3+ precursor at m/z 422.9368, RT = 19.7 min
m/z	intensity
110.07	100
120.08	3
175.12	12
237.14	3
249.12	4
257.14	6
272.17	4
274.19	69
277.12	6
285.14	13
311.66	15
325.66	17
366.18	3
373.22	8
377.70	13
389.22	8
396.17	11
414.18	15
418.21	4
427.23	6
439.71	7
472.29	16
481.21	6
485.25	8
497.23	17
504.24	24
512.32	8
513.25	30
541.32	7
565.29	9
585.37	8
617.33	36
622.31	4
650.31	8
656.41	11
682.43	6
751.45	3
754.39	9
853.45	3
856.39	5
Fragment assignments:
  175.12 y1
  272.17 y2
  373.22 y3
  472.29 y4
  512.32 b5
  585.37 y5
  656.41 y6
  682.43 b7
Best hit: GKVQVVAIVTPR (probable)
Mass error: +5.2 ppm
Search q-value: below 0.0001
Taxon: Nitratidesulfovibrio vulgaris
Stretches of unproven order: G1-V5
Looks chimeric with: HFEVHLDDVR (3+, m/z 422.88): y2 274.19, b2 285.14, y3 389.22, b3 414.18, y4 504.24, b4 513.25, y5 617.33, b5 650.31, y6 754.39, y7 853.45

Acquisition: Species listed for the study: Nitratidesulfovibrio vulgaris str. Hildenborough and Methanococcus maripaludis S2. Conditions of this sample: material: whole cells; medium: CCMA medium, anaerobic, 37 °C; time: stationary phase. Digestion of the proteins employed trypsin. Acquisition: HCD on Orbitrap Exploris 480.